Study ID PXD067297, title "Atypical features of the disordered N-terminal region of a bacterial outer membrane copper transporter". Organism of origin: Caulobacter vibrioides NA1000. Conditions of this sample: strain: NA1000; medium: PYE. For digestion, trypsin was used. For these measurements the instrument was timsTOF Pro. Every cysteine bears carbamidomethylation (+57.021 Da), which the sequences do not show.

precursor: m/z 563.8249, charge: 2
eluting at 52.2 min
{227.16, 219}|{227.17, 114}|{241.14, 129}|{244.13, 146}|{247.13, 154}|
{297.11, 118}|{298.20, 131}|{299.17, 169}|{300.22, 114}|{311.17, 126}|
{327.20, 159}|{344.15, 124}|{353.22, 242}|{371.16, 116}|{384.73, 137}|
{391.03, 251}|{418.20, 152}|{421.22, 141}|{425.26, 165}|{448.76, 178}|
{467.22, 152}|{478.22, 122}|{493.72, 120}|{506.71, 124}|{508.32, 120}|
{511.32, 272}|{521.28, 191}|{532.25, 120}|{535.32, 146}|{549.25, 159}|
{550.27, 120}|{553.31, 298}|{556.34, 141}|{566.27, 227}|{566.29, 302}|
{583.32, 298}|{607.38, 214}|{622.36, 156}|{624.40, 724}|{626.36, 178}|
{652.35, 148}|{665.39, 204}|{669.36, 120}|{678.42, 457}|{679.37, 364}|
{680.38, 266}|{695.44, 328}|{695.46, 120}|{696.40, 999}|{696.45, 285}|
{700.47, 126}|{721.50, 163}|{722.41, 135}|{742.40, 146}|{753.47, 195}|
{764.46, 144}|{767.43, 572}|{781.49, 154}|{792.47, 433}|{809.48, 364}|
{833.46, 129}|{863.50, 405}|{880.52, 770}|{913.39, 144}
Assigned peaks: y2 247.13; b4 371.16; b6 583.32; b7 696.40; b8 809.48; b9 880.52; b5-NH3 467.22; b6-NH3 566.29; b7-NH3 679.37; b8-NH3 792.47; b9-NH3 863.50; a8 781.49; int ANL 299.17; int NLV 327.20
ID: GQANLVLLAVE
Confidence: secure
Modifications: none | Formula: C50H87N13O16 | Calculated mass: 1125.6394 Da | Precursor error: -3.7 ppm | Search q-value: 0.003 | Protein match: Conserved hypothetical cytosolic protein (CCNA_00561, A0A0H3C640) | Precursor neutral mass: 1125.635 Da | Cleavage: one end was not made by the enzyme | Order taken from the database: G1-N4, L5-V6, V10-E11